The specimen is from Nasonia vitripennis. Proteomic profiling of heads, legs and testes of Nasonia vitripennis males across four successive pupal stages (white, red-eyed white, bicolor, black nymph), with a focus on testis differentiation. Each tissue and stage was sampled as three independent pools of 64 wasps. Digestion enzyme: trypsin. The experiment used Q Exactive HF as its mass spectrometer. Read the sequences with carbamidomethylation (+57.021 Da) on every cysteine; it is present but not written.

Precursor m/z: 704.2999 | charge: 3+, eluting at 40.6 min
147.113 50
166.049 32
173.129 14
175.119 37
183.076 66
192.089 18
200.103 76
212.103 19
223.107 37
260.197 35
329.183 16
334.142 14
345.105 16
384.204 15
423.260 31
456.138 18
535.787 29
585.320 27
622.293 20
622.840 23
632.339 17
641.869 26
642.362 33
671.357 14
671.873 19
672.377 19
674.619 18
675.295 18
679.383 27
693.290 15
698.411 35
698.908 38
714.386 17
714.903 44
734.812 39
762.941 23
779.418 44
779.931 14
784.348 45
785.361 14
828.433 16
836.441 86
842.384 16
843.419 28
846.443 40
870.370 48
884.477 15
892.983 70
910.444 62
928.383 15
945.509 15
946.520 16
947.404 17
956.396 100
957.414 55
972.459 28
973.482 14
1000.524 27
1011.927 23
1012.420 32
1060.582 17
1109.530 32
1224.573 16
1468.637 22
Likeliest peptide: AQGDGDVDEDHEEYQYLK - near certain, 99%
PTMs: none
Chemical formula: C89H127N23O37
Error: +0.7 ppm
Intensity explained: 38%
Bond coverage: 12 of 17
Organism: Nasonia vitripennis
Observed mass: 2109.878 Da
Stretches of unproven order: A1-Q2, G3-D4, G5-D6, D8-E9, Y14-Q15
Fragment matches: 147.113 [y1], 183.076 [b2-NH3], 200.103 [b2], 260.197 [y2], 345.105 [int(GDGD)], 423.260 [y3], 714.386 [y5], 734.812 [y11++], 784.348 [y12++], 843.419 [y6], 870.370 [y14++], 947.404 [y16-H2O++], 956.396 [y16++], 972.459 [y7], 1011.927 [y17-NH3++], 1012.420 [y17-NH3++ 13C], 1109.530 [y8], 1224.573 [y9], 1468.637 [y11]